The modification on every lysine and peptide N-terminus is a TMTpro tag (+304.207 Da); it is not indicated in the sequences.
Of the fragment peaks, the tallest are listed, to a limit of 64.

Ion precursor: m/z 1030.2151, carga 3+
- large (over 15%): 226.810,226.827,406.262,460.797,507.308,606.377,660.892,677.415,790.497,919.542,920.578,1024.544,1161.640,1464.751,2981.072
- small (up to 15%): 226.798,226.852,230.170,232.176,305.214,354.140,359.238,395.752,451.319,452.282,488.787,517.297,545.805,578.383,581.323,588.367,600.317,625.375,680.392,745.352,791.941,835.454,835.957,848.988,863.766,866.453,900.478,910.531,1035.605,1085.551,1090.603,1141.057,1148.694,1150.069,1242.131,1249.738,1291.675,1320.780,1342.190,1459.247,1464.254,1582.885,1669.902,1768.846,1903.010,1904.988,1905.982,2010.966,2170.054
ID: TTVAIEGGGAEESFDATIDKEAIR (prob. 99%)
Modifications: only the fixed ones; Formula: C121[13C]14H220N30[15N]4O47; Mass error: +0.4 ppm; Matched intensity: 59%; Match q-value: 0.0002; Protein: Hypothetical abductin-like protein (Bd0834, Q6MPL5); Species: Bdellovibrio bacteriovorus
Fragment annotation: b4 (677.42) | y9^2+ (660.89) | b5 (790.50) | y5^2+ (460.80) | prec-17^3+ (1024.54) | b3 (606.38) | b6 (919.54) | b1 (406.26) | y5 (920.58) | b10 (1161.64) | b2 (507.31) | y18^2+ (1085.55) | y19^2+ (1150.07) | y9 (1320.78) | y12 (1669.90) | y12^2+ isotope (835.96) | y8 (1249.74) | y3 (359.24) | b9 (1090.60) | b15 (1768.85) | y6 (1035.61) | intact tag (305.21) | y12^2+ (835.45) | y21^2+ (1242.13) | y7 (1148.69) | y22^2+ (1291.68) | y11 (1582.89) | y5-17^2+ (452.28) | y11^2+ (791.94) | y8^2+ (625.38) | a3 (578.38) | b3-18 (588.37) | y19-18^2+ (1141.06) | y23^2+ (1342.19)

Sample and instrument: organism=Bdellovibrio bacteriovorus HD100. Conditions of this sample: strain: HD100 and K-12 MG1655; material: cell pellet; genotype: wild type; medium: Ca/HEPES buffer. For digestion, trypsin was used. Instrument used: Orbitrap Fusion Lumos.